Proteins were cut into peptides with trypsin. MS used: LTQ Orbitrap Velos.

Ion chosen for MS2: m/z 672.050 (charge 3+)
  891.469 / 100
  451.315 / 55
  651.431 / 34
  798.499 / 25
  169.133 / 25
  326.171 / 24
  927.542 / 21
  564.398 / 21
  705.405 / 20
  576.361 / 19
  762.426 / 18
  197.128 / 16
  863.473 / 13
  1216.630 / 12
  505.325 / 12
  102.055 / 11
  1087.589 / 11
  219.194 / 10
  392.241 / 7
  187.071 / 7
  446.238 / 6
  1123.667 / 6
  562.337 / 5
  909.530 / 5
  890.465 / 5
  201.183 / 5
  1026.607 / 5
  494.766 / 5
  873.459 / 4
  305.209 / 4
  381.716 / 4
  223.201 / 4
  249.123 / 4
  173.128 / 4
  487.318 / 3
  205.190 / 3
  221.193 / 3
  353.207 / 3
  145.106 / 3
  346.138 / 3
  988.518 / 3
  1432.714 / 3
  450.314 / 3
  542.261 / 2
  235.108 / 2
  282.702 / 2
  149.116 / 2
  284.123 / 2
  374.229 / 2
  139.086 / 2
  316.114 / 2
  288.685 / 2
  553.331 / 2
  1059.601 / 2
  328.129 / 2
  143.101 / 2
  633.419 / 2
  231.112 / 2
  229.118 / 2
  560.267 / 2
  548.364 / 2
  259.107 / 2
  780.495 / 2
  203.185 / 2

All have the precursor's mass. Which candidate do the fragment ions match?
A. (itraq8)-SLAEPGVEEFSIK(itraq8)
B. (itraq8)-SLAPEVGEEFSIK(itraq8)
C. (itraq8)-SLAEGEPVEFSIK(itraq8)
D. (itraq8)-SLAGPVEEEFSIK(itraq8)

Final answer: C, (itraq8)-SLAEGEPVEFSIK(itraq8).

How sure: very strong
Fragment annotation: y1 451.315, y2 564.398, y2++ 282.702, y3 651.431, y4 798.499, y5 927.542, y6 1026.607, y7 1123.667, y7++ 562.337, b1 392.241, b2 505.325, b3 576.361, b4 705.405, b5 762.426, b6 891.469, b7 988.518, b8 1087.589, b9 1216.630, y3-H2O 633.419, y4-H2O 780.495, y5-H2O 909.530, y7-H2O++ 553.331, b2-H2O 487.318, b6-H2O 873.459, b11-H2O 1432.714, a3 548.364, a6 863.473, internal PV-CO 169.133, internal EG 187.071, internal PV 197.128, internal VE 229.118, internal FS 235.108, internal GEP 284.123, internal EGE 316.114, internal EPV 326.171, internal PVEFS 560.267, E immonium 102.055, cleaved tag 305.209